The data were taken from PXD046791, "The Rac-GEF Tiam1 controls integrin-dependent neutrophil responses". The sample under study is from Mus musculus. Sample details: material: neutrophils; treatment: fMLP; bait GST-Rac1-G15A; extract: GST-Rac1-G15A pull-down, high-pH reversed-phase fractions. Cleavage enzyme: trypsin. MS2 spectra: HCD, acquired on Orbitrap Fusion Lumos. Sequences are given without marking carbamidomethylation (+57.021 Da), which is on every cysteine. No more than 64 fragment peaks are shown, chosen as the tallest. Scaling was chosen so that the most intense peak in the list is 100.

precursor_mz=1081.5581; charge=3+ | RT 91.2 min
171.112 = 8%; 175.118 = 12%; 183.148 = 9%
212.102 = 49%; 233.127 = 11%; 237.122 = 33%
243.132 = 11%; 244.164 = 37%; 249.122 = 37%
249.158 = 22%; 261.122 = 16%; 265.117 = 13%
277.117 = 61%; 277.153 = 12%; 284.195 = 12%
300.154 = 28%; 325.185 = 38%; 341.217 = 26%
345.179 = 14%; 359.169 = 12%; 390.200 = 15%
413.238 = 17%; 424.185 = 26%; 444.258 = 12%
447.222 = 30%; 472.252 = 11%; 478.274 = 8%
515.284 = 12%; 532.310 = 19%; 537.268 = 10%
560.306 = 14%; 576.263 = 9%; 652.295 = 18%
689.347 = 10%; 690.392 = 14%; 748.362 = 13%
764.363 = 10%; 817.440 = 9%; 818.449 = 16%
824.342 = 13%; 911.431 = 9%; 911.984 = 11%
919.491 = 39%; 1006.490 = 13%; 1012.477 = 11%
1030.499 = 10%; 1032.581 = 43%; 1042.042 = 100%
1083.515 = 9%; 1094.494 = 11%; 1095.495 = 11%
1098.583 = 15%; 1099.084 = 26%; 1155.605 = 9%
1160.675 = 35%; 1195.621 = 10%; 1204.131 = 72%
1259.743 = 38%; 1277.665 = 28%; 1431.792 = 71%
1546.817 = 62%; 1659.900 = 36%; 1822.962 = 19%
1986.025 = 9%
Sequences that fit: {"FELGLEFPNLPYYIDGDVKLTQSMAIIR": 0.99}
Calculated mass: 3241.6733 Da; Explained intensity: 81%; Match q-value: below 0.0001; Taxon: Schistosoma japonicum; Measured neutral mass: 3241.652 Da; Residues whose order the peaks leave open: F1-E2, G16-D17, S23-I27
What each peak is: int(LG) = 171.112, y1 = 175.118, int(PN) = 212.102, int(PY-CO) = 233.127, int(EL) = 243.132, a2 = 249.122, int(YI-CO) = 249.158, int(PY) = 261.122, b2 = 277.117, int(YI) = 277.153, int(LGL) = 284.195, int(ELG) = 300.154, int(PNL) = 325.185, int(FPN) = 359.169, b3 = 390.200, int(ELGL) = 413.238, int(PYY) = 424.185, b4 = 447.222, int(FPNL) = 472.252, a5 = 532.310, int(LPYY) = 537.268, b5 = 560.306, int(PYYID) = 652.295, b6 = 689.347, y6 = 690.392, int(PNLPYY) = 748.362, y7 = 818.449, y16++ = 911.984, y8 = 919.491, y9 = 1032.581, y18++ = 1042.042, y19++ = 1098.583, y19++ isotope = 1099.084, y20++ = 1155.605, y10 = 1160.675, y21-NH3++ = 1195.621, y21++ = 1204.131, y11 = 1259.743, y22++ = 1277.665, y13 = 1431.792, y14 = 1546.817, y15 = 1659.900, y16 = 1822.962, y17 = 1986.025